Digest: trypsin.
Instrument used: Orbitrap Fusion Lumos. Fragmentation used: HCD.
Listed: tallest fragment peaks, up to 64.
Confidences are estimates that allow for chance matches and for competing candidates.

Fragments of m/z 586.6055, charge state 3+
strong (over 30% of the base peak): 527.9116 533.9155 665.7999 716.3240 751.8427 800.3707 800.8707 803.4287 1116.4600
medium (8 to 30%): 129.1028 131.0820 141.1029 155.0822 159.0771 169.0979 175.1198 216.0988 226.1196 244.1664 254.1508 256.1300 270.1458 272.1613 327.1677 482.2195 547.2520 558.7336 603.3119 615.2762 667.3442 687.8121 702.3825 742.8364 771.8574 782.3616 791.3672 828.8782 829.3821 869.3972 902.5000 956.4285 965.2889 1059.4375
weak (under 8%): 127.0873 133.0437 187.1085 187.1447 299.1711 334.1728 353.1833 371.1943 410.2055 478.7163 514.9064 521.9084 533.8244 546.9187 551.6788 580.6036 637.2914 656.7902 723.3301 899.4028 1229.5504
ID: TGPATTIC(+57.02)SSDK(+57.02)FC(+57.02)R
Estimated probability: 85%
Mass error: +4.2 ppm
Residues the ladder does not order: F13-C14
Peaks accounted for: 127.0873: int GP-CO | 131.0820: a2 | 133.0437: imm(C(cam)) | 141.1029: int PA-CO | 155.0822: int GP | 159.0771: b2 | 169.0979: int PA | 175.1198: y1 | 226.1196: int GPA | 256.1300: b3 | 270.1458: int PAT | 299.1711: a4 | 327.1677: b4 | 334.1728: y4++ | 371.1943: int PATT | 410.2055: b5-H2O | 478.7163: y7++ | 482.2195: y3 | 533.9155: y13+++ | 558.7336: y8++ | 580.6036: parent-H2O+++ | 615.2762: y9++ | 656.7902: y10-H2O++ | 665.7999: y10++ | 716.3240: y11++ | 742.8364: y12-H2O++ | 751.8427: y12++ | 782.3616: y5 | 791.3672: y13-H2O++ | 800.3707: y13++ | 800.8707: y13++ isotope | 828.8782: y14++ | 829.3821: y14++ isotope | 869.3972: y6 | 956.4285: y7 | 1116.4600: y8 | 1229.5504: y9